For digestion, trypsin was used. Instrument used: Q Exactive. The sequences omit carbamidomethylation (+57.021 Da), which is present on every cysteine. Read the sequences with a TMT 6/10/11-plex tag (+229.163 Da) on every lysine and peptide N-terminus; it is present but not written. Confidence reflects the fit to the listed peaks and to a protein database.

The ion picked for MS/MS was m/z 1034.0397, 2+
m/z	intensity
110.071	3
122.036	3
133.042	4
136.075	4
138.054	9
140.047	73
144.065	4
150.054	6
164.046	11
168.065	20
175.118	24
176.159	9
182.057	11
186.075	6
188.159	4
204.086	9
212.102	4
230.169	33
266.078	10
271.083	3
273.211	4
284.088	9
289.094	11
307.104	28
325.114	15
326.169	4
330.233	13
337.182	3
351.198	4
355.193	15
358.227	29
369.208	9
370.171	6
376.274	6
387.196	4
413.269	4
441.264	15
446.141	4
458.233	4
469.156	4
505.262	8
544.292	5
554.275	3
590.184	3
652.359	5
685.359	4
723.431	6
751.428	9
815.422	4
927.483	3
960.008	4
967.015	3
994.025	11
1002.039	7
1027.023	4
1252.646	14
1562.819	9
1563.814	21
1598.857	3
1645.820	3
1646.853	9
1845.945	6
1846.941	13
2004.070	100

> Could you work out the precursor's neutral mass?
The expression (m/z − 1.00728) × 2 evaluates to 2066.065 Da.

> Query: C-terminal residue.
R, that is, arginine.

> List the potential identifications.
1) QM[+15.9949]PNVPVEIEQVAPDR (confidence 0.99)

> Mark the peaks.
y1 (175.118), whole tag (230.169), a1 (330.233), b1 (358.227), y3-NH3 (370.171), y3 (387.196), b2-CH4SO (441.264), y4 (458.233), b2 (505.262), b4-CH4SO (652.359), y6 (685.359), b5-CH4SO (751.428), b5 (815.422), y8 (927.483), prec-CH4SO²⁺ (1002.039), y11 (1252.646), y14 (1562.819)

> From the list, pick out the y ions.
y1, y3, y4, y6, y8, y11 and y14.

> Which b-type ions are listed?
b1, b2 and b5.

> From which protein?
VWFA domain-containing protein (NEMVEDRAFT_v1g207953, A7S7E3), residues 4202 to 4217.